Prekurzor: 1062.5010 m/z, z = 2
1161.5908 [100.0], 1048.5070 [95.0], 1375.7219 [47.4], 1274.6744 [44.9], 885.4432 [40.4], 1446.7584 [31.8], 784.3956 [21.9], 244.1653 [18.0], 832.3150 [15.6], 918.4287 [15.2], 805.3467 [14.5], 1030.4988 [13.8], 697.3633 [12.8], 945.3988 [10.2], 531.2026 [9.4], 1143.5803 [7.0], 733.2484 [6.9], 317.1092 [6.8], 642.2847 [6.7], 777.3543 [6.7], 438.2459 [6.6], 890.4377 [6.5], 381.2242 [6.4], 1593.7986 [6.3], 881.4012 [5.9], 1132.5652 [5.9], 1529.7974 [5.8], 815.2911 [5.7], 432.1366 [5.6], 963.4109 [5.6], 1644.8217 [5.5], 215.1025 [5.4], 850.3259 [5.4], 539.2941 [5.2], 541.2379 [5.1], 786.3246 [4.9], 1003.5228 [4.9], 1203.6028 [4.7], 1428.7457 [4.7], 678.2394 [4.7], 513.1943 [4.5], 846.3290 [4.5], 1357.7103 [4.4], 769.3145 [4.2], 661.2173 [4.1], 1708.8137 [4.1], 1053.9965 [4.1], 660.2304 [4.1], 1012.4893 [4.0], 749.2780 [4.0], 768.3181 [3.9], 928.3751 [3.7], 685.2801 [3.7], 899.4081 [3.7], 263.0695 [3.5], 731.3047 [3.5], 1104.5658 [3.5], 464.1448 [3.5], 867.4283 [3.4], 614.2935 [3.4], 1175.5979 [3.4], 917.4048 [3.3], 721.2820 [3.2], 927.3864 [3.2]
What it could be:
* VDSNDM[Oxidation]ATIIYTSGTTGHPK: almost certain, 99%
Mods: oxidation on M6
Formula: C89H142N24O34S
Theoretical neutral mass: 2122.9841 Da
Bonds covered: 15 of 19
Observed mass: 2122.987 Da
Order not shown by the fragments: V1-D2, S3-N4, G14-T15, P19-K20
Fragment assignments:
y2: 244.1653
y3: 381.2242
y4: 438.2459
y5: 539.2941
y7: 697.3633
y8: 784.3956
y9: 885.4432
y10: 1048.5070
y11: 1161.5908
y12: 1274.6744
y13: 1375.7219
y14: 1446.7584
y15: 1593.7986
y16: 1708.8137
b2: 215.1025
b5: 531.2026
b6: 678.2394
b7: 749.2780
b8: 850.3259
b9: 963.4109
y9-H2O: 867.4283
y10-H2O: 1030.4988
y11-H2O: 1143.5803
y13-H2O: 1357.7103
y14-H2O: 1428.7457
y15-CH4SO: 1529.7974
y16-CH4SO: 1644.8217
b5-H2O: 513.1943
b6-H2O: 660.2304
b6-NH3: 661.2173
b7-CH4SO: 685.2801
b8-CH4SO: 786.3246
b8-H2O: 832.3150
b9-CH4SO: 899.4081
b9-H2O: 945.3988
b10-CH4SO: 1012.4893
a7: 721.2820
precursor-NH3^2+: 1053.9965
internal DM[Oxidation]: 263.0695
internal DSN: 317.1092
internal DSND: 432.1366
internal SNDM[Oxidation]: 464.1448

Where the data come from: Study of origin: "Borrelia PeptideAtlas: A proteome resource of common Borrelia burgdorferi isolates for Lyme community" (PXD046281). This sample is of Borreliella burgdorferi origin.